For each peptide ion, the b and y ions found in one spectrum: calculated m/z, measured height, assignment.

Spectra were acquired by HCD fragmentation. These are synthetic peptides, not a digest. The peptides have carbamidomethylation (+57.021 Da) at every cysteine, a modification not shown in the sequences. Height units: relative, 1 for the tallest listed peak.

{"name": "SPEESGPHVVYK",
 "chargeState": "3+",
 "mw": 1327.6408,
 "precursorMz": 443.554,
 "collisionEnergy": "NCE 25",
 "productMz": [443.743,572.785,621.312,185.092,147.113,310.176,508.264,400.227,409.245,411.175,886.478,460.709,510.243,314.135,371.716,799.446,443.177,645.372,742.425,1015.521],
 "abundance": [1.000,1.000,0.550,0.400,0.250,0.250,0.250,0.200,0.200,0.200,0.200,0.150,0.150,0.100,0.100,0.100,0.050,0.050,0.050,0.050],
 "assignment": ["y8++","y10++","y11++","b2","y1","y2","y9++","y7++","y3","b8++","y8","b9++","b10++","b3","y6++","y7","b4","y5","y6","y9"]}

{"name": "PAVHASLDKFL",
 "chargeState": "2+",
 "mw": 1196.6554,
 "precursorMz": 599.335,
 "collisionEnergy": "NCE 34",
 "productMz": [169.097,791.405,279.170,476.262,533.788,405.224,919.500,268.166,930.504,563.294,460.253,793.445,465.756,676.378,132.102,515.290,722.408,407.265,396.206,1029.573],
 "abundance": [1.000,0.860,0.760,0.490,0.490,0.460,0.360,0.300,0.300,0.260,0.250,0.250,0.240,0.200,0.170,0.160,0.150,0.100,0.090,0.060],
 "assignment": ["b2","b8","y2","b5","b10++","b4","b9","b3","y8","b6","b9++","y7","y8++","b7","y1","y9++","y6","y3","b8++","y9"]}

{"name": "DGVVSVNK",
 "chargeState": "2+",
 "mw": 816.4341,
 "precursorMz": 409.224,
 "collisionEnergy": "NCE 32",
 "productMz": [546.325,261.156,447.256,272.124,173.056,360.224,147.113,645.393,273.666,702.414,371.193],
 "abundance": [1.000,0.700,0.680,0.320,0.240,0.220,0.100,0.080,0.030,0.030,0.020],
 "assignment": ["y5","y2","y4","b3","b2","y3","y1","y6","y5++","y7","b4"]}

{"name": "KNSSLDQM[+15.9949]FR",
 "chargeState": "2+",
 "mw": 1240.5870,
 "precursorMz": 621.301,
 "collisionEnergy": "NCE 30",
 "productMz": [1113.499,999.456,597.281,712.308,912.424,243.145,645.320,825.392,175.119,322.187,330.177,469.223,530.293],
 "abundance": [1.000,0.797,0.449,0.420,0.333,0.275,0.246,0.232,0.145,0.130,0.058,0.043,0.043],
 "assignment": ["y9","y8","y4","y5","y7","b2","b6","y6","y1","y2","b3","y3","b5"]}

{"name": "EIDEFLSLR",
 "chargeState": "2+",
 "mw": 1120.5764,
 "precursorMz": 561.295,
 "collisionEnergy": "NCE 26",
 "productMz": [879.457,635.388,375.235,488.319,764.430,243.134,288.203,175.119,440.232,487.203,634.272,992.541,318.197],
 "abundance": [1.000,0.620,0.610,0.510,0.230,0.130,0.110,0.070,0.030,0.030,0.030,0.030,0.020],
 "assignment": ["y7","y5","y3","y4","y6","b2","y2","y1","y7++","b4","b5","y8","y5++"]}